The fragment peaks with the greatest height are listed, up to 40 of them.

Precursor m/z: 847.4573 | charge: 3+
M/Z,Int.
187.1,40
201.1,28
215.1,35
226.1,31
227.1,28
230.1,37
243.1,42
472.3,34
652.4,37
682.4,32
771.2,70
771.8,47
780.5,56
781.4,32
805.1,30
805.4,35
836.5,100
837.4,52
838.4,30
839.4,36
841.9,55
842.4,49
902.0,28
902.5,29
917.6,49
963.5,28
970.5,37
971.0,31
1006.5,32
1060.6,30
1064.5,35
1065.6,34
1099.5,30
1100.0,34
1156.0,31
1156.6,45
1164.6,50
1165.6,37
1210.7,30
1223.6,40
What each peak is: y5 at 652.4, y6 +Q at 780.5, y7 +H at 917.6, y8 +F at 1064.5, y15^2 at 902.5, y16^2 +H at 970.5, y18^2 +EE at 1100.0, y19^2 +L at 1156.6, y19^3 at 771.2, b2 +TK at 230.1, b4 +LE at 472.3, b12^2 at 682.4, b8-NH3 at 963.5, parent-H2O^3 at 841.9, y6 M+1 at 781.4
Matches:
1. TKLEEHLEGIVNIFHQYSVRK, very strong
Chemical formula: C115H182N32O33
Calculated monoisotopic mass: 2539.3547 Da
Error: -1.8 ppm
Explained intensity: 39%
From protein: Protein S100-A12 (S100A12, P80511)
Measured neutral mass: 2539.350 Da
Residues the ladder does not order: T1-K2, L7-N12, Y17-K21

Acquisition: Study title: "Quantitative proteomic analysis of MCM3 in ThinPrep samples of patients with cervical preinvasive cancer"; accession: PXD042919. The analysed material came from Homo sapiens. Conditions of this sample: material: cervical cytology cells (ThinPrep liquid-based sample); method: Orbitrap Fusion, DDA. The peptides result from digestion with trypsin. Fragment m/z values are accurate only to about 0.5.